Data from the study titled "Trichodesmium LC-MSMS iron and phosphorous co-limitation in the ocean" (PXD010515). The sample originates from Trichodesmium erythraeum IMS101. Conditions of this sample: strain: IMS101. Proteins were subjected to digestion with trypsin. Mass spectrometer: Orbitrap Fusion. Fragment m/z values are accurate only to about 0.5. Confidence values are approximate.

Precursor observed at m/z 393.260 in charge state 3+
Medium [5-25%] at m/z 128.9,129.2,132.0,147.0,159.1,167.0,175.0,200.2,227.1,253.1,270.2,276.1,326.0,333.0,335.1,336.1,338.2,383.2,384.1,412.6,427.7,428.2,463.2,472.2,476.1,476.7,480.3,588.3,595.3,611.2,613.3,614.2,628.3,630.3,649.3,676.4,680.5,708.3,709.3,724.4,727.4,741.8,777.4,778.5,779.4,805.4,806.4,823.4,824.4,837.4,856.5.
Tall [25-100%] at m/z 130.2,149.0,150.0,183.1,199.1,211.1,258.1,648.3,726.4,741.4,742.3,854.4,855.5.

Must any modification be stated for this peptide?
No.

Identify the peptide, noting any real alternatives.
ILPLLRPVEK
Assignment confidence: 0.99

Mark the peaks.
y7 854.4, y6 741.4, a2 199.1, y7 13C 855.5, y2-H2O 258.1, y1 147.0, b2 227.1, y4 472.2, y2 276.1, y7++ 427.7, y5 628.3

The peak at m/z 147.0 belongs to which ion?
mz=147.0; ion=y1; description=the last residue (K), charge 1+